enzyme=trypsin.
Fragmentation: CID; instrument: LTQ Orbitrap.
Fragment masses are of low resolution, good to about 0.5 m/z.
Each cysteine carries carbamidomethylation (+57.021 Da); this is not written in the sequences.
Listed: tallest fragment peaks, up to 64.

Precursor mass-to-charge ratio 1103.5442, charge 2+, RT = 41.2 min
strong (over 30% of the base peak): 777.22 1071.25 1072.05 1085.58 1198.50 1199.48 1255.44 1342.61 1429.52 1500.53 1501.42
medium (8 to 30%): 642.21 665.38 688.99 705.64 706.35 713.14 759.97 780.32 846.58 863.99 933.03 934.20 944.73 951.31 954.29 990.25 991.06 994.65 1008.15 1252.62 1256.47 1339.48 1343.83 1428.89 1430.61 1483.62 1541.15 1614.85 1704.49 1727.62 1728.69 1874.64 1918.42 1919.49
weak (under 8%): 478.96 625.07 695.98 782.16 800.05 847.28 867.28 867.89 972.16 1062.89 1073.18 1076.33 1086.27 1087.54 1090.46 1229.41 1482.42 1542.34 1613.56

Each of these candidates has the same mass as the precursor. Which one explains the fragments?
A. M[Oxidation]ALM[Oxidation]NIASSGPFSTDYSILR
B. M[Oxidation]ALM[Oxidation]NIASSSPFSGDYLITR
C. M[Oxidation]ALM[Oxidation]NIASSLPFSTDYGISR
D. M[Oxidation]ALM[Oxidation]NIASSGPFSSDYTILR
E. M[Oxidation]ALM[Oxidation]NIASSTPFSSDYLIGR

D
b and y ions matched: 20 for A, 17 for B, 13 for C, 23 for D and 13 for E.

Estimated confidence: 99%
Peak labels: b4 = 478.96; y5 = 665.38; b6-NH3 = 688.99; b6 or y13-H2O²⁺ = 706.35; b7 = 777.22; y6 = 780.32; b8-NH3 = 847.28; y7 = 867.28; b9-NH3 = 934.20; b9 = 951.31; y8 = 954.29; b10-H2O = 990.25; b10-H2O M+1 = 991.06; y18²⁺ = 994.65; b10 = 1008.15; b11-H2O = 1087.54; y10 = 1198.50; y10 M+1 = 1199.48; b12 = 1252.62; y11 = 1255.44; y11 M+1 = 1256.47; b13 = 1339.48; y12 = 1342.61; y13 = 1429.52; y13 M+1 = 1430.61; y14-H2O = 1482.42; y14-NH3 = 1483.62; y14 = 1500.53; y14 M+1 = 1501.42; y15 = 1613.56; b16 = 1704.49; y16 = 1727.62; y16 M+1 = 1728.69; y17 = 1874.64